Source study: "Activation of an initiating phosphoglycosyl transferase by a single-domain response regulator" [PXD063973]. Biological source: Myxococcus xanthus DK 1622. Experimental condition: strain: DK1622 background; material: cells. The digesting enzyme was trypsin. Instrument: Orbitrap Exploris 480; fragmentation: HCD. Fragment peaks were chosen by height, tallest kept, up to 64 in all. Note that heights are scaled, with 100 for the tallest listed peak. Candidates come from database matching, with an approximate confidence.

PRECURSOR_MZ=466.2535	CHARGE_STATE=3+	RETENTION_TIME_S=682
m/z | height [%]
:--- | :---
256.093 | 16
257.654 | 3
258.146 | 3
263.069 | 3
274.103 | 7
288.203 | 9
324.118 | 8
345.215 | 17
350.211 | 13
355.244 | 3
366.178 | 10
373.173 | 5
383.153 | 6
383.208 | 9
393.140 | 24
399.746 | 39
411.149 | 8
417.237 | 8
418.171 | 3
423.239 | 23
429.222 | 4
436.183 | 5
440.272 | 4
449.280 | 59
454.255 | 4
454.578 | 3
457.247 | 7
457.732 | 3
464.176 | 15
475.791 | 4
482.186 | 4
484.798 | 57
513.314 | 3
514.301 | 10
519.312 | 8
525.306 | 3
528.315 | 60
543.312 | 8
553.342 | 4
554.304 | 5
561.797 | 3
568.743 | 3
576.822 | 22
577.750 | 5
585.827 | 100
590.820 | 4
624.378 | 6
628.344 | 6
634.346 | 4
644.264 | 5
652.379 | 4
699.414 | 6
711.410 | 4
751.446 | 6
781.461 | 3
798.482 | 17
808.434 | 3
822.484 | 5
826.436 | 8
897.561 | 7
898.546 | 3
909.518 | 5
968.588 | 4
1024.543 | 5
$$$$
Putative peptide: EPDSAVVRPTPTK
Probability correct: 99%
Modified residues: none
Theoretical neutral mass: 1395.7358 Da
Error: +2.1 ppm
Backbone bonds with an ion: 9 of 12
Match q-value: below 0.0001
Source protein: Helicase HerA central domain-containing protein (MXAN_4539, Q1D3R6)
Residues: 112-124
Protein's organism: Myxococcus xanthus
Matched peaks:
* 256.093 = int DSA-18
* 258.146 = int SAV
* 274.103 = int DSA
* 324.118 = b3-18
* 345.215 = y3
* 350.211 = y6^2
* 355.244 = int VVR
* 373.173 = int DSAV
* 399.746 = y7^2
* 411.149 = b4-18
* 423.239 = y12^3
* 440.272 = y8-18^2
* 449.280 = y8^2
* 475.791 = y9-18^2
* 482.186 = b5-18
* 484.798 = y9^2
* 519.312 = y10-18^2
* 525.306 = y5-18
* 528.315 = y10^2
* 543.312 = y5
* 576.822 = y11-18^2
* 585.827 = y11^2
* 699.414 = y6
* 781.461 = y7-17
* 798.482 = y7
* 897.561 = y8
* 968.588 = y9